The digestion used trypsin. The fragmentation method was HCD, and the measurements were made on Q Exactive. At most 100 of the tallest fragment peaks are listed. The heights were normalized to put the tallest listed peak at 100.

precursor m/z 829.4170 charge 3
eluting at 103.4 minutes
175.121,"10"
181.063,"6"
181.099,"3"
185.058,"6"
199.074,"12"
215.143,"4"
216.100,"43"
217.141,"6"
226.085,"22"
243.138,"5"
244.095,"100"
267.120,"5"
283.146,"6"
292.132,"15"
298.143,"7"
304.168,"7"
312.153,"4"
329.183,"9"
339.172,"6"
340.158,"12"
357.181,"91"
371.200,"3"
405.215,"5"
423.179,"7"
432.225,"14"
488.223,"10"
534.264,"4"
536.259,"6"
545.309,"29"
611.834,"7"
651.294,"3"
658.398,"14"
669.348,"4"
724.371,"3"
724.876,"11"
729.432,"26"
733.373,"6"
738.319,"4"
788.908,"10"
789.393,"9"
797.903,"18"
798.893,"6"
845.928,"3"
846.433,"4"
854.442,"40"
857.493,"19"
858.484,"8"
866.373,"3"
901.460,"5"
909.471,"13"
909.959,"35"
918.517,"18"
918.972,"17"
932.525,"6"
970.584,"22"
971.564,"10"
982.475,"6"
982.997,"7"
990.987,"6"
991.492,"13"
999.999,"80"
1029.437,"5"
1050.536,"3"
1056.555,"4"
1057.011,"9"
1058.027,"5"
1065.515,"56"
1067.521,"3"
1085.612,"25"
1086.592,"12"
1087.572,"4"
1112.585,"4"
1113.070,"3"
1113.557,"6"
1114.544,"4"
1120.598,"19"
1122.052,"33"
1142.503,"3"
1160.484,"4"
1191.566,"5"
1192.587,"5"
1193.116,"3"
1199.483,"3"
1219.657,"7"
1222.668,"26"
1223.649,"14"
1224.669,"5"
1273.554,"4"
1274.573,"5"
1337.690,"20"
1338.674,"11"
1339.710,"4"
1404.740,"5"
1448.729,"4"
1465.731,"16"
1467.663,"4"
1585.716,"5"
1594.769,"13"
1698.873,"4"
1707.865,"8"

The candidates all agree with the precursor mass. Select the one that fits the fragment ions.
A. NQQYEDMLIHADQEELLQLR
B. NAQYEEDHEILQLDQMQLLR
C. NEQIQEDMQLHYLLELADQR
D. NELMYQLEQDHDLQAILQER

Result: D, NELMYQLEQDHDLQAILQER.

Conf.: 99%
Fragment ions:
244.10 → b2
357.18 → b3
1000.00 → y16(2+)
1065.52 → y17(2+)
216.10 → a2
854.44 → y14(2+)
909.96 → y15-NH3(2+)
1122.05 → y18(2+)
545.31 → y4
1222.67 → y10
729.43 → y6
1085.61 → y9
226.09 → b2-H2O
970.58 → y8
1337.69 → y11
857.49 → y7
797.90 → y13(2+)
1465.73 → y12
292.13 → YQ internal
658.40 → y5
432.23 → y3
1594.77 → y13
909.47 → y15-H2O(2+)
991.49 → y16-NH3(2+)
340.16 → b3-NH3
724.88 → y12-NH3(2+)
175.12 → y1
788.91 → y13-H2O(2+)
488.22 → b4
789.39 → y13-NH3(2+)
329.18 → a3
1057.01 → y17-NH3(2+)
1707.87 → y14
304.17 → y2
611.83 → y10(2+)
1113.56 → y18-NH3(2+)
339.17 → b3-H2O
733.37 → y12(2+)
990.99 → y16-H2O(2+)
536.26 → LMYQ internal
243.14 → EL internal
405.22 → YQL internal
534.26 → YQLE internal
669.35 → y11(2+)
215.14 → EL-CO internal
846.43 → y14-NH3(2+) M+1
1448.73 → y12-NH3
1113.07 → y18-H2O(2+)
651.29 → b5
724.37 → y12-H2O(2+)
845.93 → y14-NH3(2+)